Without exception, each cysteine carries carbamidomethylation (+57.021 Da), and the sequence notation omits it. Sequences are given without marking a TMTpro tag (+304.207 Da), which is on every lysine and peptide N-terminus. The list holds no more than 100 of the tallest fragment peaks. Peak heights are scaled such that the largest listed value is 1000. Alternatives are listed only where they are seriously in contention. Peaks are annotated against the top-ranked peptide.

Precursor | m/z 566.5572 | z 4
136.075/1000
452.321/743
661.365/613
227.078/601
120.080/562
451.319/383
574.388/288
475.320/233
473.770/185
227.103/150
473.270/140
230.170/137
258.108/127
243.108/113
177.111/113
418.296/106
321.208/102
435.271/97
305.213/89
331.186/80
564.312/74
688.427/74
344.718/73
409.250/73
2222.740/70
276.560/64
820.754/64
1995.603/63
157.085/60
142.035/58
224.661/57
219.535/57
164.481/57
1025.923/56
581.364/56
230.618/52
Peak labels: {"y3": 435.27, "y4": 564.31, "y5": 661.37, "y5++": 331.19, "b1": 418.30, "b2": 475.32, "b3": 574.39, "b4": 688.43, "internal PE": 227.10, "internal NQ": 243.11, "internal QE": 258.11, "imm(F)": 120.08, "imm(Y)": 136.08, "whole tag": 305.21}
Top hit: IGVNQELAYFYPELFR, probability 90%
PTMs: only the fixed ones
Chemical formula: C102[13C]7H160N22[15N]2O28
Calculated mass: 2262.2009 Da
Mass error: -0.6 ppm
Intensity explained: 52%
Species: Bos taurus
Cleavage: one end was not made by the enzyme

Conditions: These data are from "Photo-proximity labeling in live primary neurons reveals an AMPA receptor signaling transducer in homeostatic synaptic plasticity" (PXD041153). Sample: Rattus norvegicus. Experimental condition: material: primary neurons. Digestion of the proteins employed trypsin. Spectra were acquired on Orbitrap Exploris 480. Fragments with a clear isotope pattern were recalculated as singly charged ions.